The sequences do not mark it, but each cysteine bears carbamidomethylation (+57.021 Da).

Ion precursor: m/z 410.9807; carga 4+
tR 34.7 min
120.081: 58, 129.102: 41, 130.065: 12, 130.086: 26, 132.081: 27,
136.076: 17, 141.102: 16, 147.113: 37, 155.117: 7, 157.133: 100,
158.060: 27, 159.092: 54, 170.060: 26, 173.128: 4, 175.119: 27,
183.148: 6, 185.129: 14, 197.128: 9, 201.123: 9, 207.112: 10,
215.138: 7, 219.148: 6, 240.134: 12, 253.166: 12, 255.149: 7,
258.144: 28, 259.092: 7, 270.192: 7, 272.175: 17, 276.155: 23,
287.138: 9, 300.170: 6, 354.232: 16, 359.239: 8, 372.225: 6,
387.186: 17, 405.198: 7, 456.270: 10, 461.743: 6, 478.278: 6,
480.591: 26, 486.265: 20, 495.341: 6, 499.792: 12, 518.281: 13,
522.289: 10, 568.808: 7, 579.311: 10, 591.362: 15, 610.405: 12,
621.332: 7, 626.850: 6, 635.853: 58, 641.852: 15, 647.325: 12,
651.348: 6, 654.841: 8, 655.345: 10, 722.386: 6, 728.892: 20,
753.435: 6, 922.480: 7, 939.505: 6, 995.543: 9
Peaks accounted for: 147.113 -> y_1 +K, 276.155 -> y_2 +E, 405.198 -> y_3 +E, 518.281 -> y_4 +I, 647.325 -> y_5 +E, 579.311 -> y_9++, 635.853 -> y_10++ +L, 728.892 -> y_11++ +W, 486.265 -> y_11+++, 185.129 -> b_2 +AI, 129.102 -> y_1-H2O, 130.086 -> y_1-NH3, 258.144 -> y_2-H2O, 387.186 -> y_3-H2O, 626.850 -> y_10-H2O++, 157.133 -> a_2, 259.092 -> internal EE, 270.192 -> internal LR, 272.175 -> internal IW-CO, 300.170 -> internal IW, 456.270 -> internal WLR, 495.341 -> internal LRPK, 159.092 -> immonium W
Best match: AIWLRPKEEIEEK
Confidence in the match: very high
Not ruled out: none
Modified residues: none; Theoretical neutral mass: 1639.8934 Da; Source protein: Putative heat shock protein 90 (TGGT1_244560, S7VTT7); Protein positions: 364-376; Precursor neutral mass: 1639.894 Da; Order not fixed by the main ion series: A1-I2, R5-E8

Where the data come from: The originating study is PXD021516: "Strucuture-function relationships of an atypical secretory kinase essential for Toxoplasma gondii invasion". Organism: Toxoplasma gondii GT1. The digestion used trypsin. These spectra were measured on Q Exactive Plus.